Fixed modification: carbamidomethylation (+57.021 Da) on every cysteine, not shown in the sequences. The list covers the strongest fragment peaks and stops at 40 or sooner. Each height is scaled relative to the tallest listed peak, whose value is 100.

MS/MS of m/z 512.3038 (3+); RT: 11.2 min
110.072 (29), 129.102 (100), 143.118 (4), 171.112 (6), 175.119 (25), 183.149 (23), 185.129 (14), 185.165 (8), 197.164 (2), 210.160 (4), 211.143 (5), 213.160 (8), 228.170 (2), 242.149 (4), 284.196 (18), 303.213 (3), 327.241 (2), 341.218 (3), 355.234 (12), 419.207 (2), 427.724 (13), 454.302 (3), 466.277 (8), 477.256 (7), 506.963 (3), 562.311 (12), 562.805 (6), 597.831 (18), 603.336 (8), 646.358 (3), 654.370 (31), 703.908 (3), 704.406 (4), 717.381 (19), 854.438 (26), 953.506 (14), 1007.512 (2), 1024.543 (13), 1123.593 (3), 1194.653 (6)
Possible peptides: {"KVLAVAVHNHYKR": 0.99}
Modifications: none | Elemental formula: C70H115N23O16 | Error: +0.2 ppm | Share of listed intensity explained: 69% | Backbone bonds with an ion: 12 of 12 | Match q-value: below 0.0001 | Protein: ATP-dependent Clp protease ATP-binding subunit ClpX (clpX, B8GX14) | Position in protein: 85-97 | Species: Caulobacter vibrioides | Measured neutral mass: 1533.890 Da | Order not fixed by the main ion series: none
Peaks accounted for:
110.072 29 immonium H
129.102 100 ?
143.118 4 internal AV-CO
171.112 6 internal AV
175.119 25 y1
183.149 23 ?
185.129 14 internal LA
185.165 8 internal VL-CO
197.164 2 ?
210.160 4 b2-H2O
211.143 5 b2-NH3
213.160 8 internal VL
228.170 2 b2
242.149 4 internal AVA
284.196 18 internal VLA
303.213 3 y2
327.241 2 ?
341.218 3 internal AVAV
355.234 12 internal LAVA
419.207 2 y6-NH3^2
427.724 13 y6^2
454.302 3 ?
466.277 8 y3
477.256 7 y7^2
506.963 3 ?
562.311 12 y9^2
562.805 6 ?
597.831 18 y10^2
603.336 8 y4
646.358 3 ?
654.370 31 y11^2
703.908 3 y12^2
704.406 4 y12^2 isotope
717.381 19 y5
854.438 26 y6
953.506 14 y7
1007.512 2 y8-NH3
1024.543 13 y8
1123.593 3 ?
1194.653 6 y10

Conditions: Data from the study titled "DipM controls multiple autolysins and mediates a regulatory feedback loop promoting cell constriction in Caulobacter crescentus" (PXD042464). Organism: Caulobacter vibrioides. Sample details: strain: NA1000 derivative; material: cells; extract: anti-FLAG co-immunoprecipitation after formaldehyde crosslinking. Proteins were subjected to digestion with trypsin. Instrument: Q Exactive Plus; fragmentation: HCD.